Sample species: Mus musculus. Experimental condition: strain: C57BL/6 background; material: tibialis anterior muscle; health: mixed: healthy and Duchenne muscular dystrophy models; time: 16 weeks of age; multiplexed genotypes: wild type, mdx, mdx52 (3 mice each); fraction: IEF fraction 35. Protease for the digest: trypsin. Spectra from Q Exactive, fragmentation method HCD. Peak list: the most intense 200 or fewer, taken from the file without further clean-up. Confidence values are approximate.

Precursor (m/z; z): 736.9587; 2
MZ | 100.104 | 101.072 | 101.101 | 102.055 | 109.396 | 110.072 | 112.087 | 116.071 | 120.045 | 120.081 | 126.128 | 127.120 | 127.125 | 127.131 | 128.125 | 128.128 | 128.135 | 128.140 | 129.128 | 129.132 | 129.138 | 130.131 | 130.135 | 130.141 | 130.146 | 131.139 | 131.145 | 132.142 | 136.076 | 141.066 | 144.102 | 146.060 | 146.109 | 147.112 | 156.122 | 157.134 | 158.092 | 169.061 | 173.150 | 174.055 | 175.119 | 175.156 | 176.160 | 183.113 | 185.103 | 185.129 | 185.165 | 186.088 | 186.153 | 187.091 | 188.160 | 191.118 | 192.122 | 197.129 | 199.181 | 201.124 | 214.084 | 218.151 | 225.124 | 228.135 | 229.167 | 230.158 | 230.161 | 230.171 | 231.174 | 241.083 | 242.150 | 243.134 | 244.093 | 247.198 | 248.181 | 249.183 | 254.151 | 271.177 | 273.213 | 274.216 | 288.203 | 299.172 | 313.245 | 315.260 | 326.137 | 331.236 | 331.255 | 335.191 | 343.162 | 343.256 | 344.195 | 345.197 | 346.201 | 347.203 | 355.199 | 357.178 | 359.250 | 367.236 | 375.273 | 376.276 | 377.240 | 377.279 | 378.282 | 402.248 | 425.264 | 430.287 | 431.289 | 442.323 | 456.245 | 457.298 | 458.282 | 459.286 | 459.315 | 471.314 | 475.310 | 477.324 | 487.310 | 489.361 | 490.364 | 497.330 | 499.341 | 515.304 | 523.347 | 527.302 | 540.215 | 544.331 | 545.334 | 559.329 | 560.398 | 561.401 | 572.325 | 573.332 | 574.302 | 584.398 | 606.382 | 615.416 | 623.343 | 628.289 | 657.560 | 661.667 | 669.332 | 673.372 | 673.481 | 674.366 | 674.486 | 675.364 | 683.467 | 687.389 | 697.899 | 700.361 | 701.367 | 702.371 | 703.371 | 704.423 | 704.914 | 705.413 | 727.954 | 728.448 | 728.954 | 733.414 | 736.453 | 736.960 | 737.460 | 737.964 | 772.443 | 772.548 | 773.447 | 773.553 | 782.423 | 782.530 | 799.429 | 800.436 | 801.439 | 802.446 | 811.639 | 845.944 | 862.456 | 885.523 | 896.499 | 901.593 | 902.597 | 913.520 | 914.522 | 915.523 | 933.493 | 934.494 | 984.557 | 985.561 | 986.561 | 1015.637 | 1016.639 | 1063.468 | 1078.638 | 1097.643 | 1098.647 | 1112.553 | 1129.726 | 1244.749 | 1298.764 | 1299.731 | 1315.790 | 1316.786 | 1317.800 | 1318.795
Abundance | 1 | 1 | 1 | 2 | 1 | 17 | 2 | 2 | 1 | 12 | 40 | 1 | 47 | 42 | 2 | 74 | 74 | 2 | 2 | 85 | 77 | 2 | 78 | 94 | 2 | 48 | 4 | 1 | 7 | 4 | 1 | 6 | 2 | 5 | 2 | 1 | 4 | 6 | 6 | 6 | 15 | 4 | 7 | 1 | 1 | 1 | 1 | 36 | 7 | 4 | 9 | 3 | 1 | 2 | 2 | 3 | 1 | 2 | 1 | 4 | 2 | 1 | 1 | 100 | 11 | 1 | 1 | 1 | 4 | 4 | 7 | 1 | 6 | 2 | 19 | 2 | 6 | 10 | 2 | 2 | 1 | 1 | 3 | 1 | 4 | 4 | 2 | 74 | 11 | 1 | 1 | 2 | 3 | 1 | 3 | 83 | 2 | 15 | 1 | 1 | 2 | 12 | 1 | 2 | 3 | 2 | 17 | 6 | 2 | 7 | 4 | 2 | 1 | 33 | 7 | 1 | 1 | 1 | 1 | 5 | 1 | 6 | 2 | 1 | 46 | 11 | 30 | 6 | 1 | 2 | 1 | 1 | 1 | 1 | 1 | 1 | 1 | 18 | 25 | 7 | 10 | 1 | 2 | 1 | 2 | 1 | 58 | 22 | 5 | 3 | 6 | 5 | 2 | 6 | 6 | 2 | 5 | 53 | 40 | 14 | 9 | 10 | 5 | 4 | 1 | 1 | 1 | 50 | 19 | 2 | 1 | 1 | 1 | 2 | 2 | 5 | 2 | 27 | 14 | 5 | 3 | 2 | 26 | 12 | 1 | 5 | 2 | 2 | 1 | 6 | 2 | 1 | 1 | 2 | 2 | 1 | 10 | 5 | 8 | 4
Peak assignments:
102.055	E immonium
126.128	reporter
127.120	reporter
127.125	reporter
127.131	reporter
128.125	reporter
128.128	reporter
128.135	reporter
128.140	reporter
129.128	reporter
129.132	reporter
129.138	reporter
130.131	reporter
130.135	reporter
130.141	reporter
130.146	reporter
131.139	reporter
131.145	reporter
132.142	reporter M+1
157.134	internal IA-28
185.129	internal IA
228.135	internal LN
230.171	intact tag
231.174	intact tag M+1
244.093	internal NE
343.162	internal NEV
345.197	b1
346.201	b1 M+1
347.203	b1 M+2
357.178	internal LNE
359.250	y1-17
376.276	y1
377.279	y1 M+1
378.282	y1 M+2
430.287	a2
431.289	a2 M+1
456.245	internal LNEV
458.282	b2
459.286	b2 M+1
489.361	y2
490.364	y2 M+1
544.331	a3
545.334	a3 M+1
560.398	y3
561.401	y3 M+1
572.325	b3
573.332	b3 M+1
673.372	a4
673.481	y4
674.486	y4 M+1
701.367	b4
702.371	b4 M+1
703.371	b4 M+2
727.954	precursor-18(2+)
728.448	precursor-17(2+)
728.954	precursor-17(2+) M+1
736.960	precursor(2+)
737.460	precursor(2+) M+1
737.964	precursor(2+) M+2
772.443	a5
772.548	y5
773.447	a5 M+1
773.553	y5 M+1
782.423	b5-18
800.436	b5
801.439	b5 M+1
802.446	b5 M+2
885.523	a6
896.499	b6-17
901.593	y6
902.597	y6 M+1
913.520	b6
914.522	b6 M+1
915.523	b6 M+2
984.557	b7
985.561	b7 M+1
986.561	b7 M+2
1015.637	y7
1016.639	y7 M+1
1097.643	b8
1098.647	b8 M+1
First choice: [TMT6plex]-DLNEVIAIK[TMT6plex] - very strong, 99%
Precursor mass error: +0.9 ppm; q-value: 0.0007; Protein match: Golgb1 protein (Golgb1, B2RWW2); Organism: Mus musculus; Measured neutral mass: 1471.903 Da